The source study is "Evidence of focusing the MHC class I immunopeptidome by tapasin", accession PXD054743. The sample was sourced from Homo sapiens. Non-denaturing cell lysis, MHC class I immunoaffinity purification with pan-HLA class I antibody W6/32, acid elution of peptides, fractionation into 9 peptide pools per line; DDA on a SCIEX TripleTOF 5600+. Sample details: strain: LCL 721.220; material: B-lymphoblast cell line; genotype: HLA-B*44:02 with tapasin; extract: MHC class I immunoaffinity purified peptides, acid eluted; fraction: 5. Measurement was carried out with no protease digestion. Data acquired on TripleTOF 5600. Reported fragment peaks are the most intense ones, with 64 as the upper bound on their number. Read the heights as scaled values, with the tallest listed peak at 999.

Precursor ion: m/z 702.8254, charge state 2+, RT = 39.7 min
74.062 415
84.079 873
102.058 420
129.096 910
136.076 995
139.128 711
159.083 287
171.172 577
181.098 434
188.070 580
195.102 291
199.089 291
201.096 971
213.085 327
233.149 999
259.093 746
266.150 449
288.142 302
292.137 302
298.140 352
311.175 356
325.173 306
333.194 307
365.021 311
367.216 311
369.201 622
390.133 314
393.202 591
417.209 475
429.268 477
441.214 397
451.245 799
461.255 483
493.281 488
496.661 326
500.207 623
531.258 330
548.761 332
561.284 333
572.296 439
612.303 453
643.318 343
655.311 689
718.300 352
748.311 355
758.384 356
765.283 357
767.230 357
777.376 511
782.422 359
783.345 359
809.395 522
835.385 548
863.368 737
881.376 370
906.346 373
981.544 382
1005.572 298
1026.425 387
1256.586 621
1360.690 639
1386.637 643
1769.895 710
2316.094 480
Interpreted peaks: 233.149 -> y2 +TL; 758.384 -> y6; 259.093 -> b2 +EE; 390.133 -> b3 +M; 718.300 -> b6 +KEA; 881.376 -> b7 +Y; 863.368 -> b7-H2O; 1026.425 -> b8-H2O; 136.076 -> imm(Y)
Peptide candidates: {"EEMKEAYYQTL": "99%"}
Modifications: none
Formula: C62H93N13O22S
Precursor mass error: +6.0 ppm
Share of listed intensity explained: 17%
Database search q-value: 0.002
Organism: Homo sapiens
Measured neutral mass: 1403.636 Da
Order taken from the database: K4-E5, Y8-Q9, T10-L11